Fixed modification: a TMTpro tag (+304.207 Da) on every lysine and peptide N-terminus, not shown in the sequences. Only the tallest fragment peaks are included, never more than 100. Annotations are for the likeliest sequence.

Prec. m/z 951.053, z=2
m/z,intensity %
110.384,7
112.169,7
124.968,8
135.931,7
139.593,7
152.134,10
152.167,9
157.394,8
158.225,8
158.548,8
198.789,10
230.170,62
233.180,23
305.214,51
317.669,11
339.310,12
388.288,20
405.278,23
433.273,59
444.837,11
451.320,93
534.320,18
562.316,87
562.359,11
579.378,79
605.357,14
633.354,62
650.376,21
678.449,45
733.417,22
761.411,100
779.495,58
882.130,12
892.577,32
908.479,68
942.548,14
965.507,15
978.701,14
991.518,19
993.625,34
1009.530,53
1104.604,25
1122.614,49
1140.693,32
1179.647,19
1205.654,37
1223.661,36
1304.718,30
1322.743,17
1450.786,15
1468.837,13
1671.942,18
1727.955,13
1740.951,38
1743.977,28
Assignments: b4 at 761.411; y1 at 451.320; b2 at 562.316; y2 at 579.378; b5 at 908.479; b3 at 633.354; b1 at 433.273; y4 at 779.495; b6 at 1009.530; whole tag at 305.214; b7 at 1122.614; y3 at 678.449; b8-H2O at 1205.654; b8 at 1223.661; y6 at 993.625; y5 at 892.577; y7 at 1140.693; b9-H2O at 1304.718; b7-H2O at 1104.604; a1 at 405.278; a4 at 733.417; b6-H2O at 991.518; a2 at 534.320; b10 at 1450.786; p-NH3(2+) at 942.548; a3 at 605.357; y10 at 1468.837
Best candidate: QEAQFTLTVQK
Confidence in the match: 99%
Molecular formula: C73[13C]14H143N17[15N]4O25
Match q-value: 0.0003
Protein's organism: Mus musculus
Precursor neutral mass: 1900.091 Da
Residues whose order the peaks leave open: none

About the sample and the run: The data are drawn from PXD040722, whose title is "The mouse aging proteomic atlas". The sample under study is from Mus musculus. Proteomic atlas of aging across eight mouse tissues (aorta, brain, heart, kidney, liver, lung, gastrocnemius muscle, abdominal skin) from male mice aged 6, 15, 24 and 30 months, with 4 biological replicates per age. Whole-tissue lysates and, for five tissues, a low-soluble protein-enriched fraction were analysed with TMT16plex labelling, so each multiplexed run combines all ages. Sample details: strain: C57BL/6J; genotype: wild type; mixed in run: ages 6, 15, 24 and 30 months. Proteins were digested with trypsin. The peptides were measured on Orbitrap Fusion Lumos.